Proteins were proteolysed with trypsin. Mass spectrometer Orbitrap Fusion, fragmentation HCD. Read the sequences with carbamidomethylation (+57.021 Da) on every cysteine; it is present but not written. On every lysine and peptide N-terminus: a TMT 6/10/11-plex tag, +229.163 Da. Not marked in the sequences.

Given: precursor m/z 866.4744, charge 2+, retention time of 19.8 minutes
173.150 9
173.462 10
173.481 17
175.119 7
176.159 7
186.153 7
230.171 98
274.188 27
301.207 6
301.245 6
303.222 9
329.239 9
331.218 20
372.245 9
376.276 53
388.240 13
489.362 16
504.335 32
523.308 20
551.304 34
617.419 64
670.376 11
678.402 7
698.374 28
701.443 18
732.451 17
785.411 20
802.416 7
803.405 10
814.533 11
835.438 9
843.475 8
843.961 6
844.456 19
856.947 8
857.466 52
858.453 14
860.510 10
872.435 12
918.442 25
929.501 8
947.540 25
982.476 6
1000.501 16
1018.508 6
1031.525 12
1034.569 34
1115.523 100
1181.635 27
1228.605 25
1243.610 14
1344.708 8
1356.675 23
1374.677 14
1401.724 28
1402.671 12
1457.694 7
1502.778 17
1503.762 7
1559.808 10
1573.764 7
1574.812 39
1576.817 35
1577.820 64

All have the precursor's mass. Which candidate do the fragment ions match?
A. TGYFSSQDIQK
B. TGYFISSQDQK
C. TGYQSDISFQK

Chosen: A (TGYFSSQDIQK). A count of matched b and y ions gives 20 for A, 12 for B and 10 for C.

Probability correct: 0.99
Explained peaks:
- cleaved tag, 230.17
- a(1), 303.22
- b(1), 331.22
- y(1), 376.28
- b(2), 388.24
- y(2), 504.34
- a(3), 523.31
- b(3), 551.30
- y(3), 617.42
- a(4), 670.38
- b(4), 698.37
- y(4), 732.45
- b(5), 785.41
- y(5)-NH3, 843.48
- p-H2O++, 857.47
- y(5), 860.51
- b(6), 872.44
- y(6), 947.54
- b(7)-H2O, 982.48
- b(7), 1000.50
- y(7), 1034.57
- b(8), 1115.52
- y(8), 1181.64
- b(9), 1228.61
- y(9), 1344.71
- b(10), 1356.68
- y(10), 1401.72